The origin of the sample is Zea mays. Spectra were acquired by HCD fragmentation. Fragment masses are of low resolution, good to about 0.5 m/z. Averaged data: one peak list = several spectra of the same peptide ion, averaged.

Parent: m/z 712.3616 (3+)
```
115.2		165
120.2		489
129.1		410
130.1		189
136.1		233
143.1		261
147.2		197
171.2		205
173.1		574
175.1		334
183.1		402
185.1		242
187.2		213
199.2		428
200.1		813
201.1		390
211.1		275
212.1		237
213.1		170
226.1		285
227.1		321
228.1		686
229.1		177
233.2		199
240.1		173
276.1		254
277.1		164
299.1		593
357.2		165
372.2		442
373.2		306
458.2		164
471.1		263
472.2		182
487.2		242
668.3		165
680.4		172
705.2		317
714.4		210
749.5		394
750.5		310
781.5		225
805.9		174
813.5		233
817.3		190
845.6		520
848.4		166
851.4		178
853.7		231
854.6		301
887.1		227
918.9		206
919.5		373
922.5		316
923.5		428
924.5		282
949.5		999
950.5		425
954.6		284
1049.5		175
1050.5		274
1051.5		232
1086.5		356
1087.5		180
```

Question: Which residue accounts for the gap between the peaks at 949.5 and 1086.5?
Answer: A gap of 137.0 fits histidine (H), residue mass 137.1.

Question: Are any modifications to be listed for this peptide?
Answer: Yes. Modification list: oxidation on M10.

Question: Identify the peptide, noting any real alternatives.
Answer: NLAFGAAASM[Oxidation]VHPATGYSVVR
Probability: 99%

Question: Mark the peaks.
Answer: y1 (175.1); y3 (373.2); y3^2 (187.2); y6 (680.4); y9 (949.5); y10 (1086.5); y15^2 (781.5); y16^2 (817.3); y17^2 (845.6); y18^2 (918.9); y19^2 (954.6); b2 (228.1); b3 (299.1); b11 (1049.5); b2-17 (211.1); b19-18^2 (922.5); a2 (200.1); imm F (120.2); imm Y (136.1); y9 iso1 (950.5); y10 iso1 (1087.5)

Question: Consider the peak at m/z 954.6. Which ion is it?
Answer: The peak at m/z 954.6 is the ion y19^2, which here means the last 19 residues (AFGAAASMVHPATGYSVVR), charge 2+.

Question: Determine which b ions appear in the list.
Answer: b2, b3 and b11.